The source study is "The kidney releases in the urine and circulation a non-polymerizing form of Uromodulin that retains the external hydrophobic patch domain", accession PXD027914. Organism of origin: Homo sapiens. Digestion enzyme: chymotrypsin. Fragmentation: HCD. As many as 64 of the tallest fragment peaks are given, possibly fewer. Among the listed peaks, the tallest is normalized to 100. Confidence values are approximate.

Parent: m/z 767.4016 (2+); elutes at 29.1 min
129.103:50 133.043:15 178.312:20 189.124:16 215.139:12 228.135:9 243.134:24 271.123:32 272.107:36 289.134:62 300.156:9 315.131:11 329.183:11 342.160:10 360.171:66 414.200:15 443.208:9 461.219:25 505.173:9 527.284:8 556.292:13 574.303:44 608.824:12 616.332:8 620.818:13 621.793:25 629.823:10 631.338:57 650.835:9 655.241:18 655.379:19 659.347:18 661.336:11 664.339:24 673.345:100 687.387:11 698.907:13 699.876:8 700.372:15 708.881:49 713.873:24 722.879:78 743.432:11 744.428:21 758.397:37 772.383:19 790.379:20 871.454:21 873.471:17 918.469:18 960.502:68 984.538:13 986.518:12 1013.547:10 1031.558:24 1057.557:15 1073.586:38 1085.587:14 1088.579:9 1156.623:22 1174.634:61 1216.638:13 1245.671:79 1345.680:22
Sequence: C[+57.0215]KATLSEKLGGAEVA, probability 0.99
Modified residues: carbamidomethylation on C1 | Elemental formula: C64H112N18O23S | Precursor error: +1.2 ppm | Share of listed intensity explained: 69% | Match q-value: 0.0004 | From protein: Alpha-2-HS-glycoprotein (AHSG, P02765) | Species: Homo sapiens | Precursor neutral mass: 1532.789 Da | Termini: one end was not made by the enzyme
Explained peaks: 133.043 [a1] | 189.124 [y2] | 215.139 [internal TL] | 228.135 [internal LGG] | 271.123 [b2-H2O] | 272.107 [b2-NH3] | 289.134 [b2] | 300.156 [y3-H2O] | 315.131 [internal GGAE] | 342.160 [b3-H2O] | 360.171 [b3] | 443.208 [b4-H2O] | 461.219 [b4] | 556.292 [b5-H2O] | 574.303 [b5] | 608.824 [b12 2+] | 616.332 [y7] | 661.336 [b6] | 664.339 [b13-H2O 2+] | 673.345 [b13 2+] | 687.387 [y14 2+] | 713.873 [b14-H2O 2+] | 722.879 [b14 2+] | 744.428 [y8] | 758.397 [precursor-H2O 2+] | 790.379 [b7] | 873.471 [y9] | 918.469 [b8] | 960.502 [y10] | 1013.547 [b9-H2O] | 1031.558 [b9] | 1073.586 [y11] | 1088.579 [b10] | 1156.623 [y12-H2O] | 1174.634 [y12] | 1216.638 [b12] | 1245.671 [y13] | 1345.680 [b13]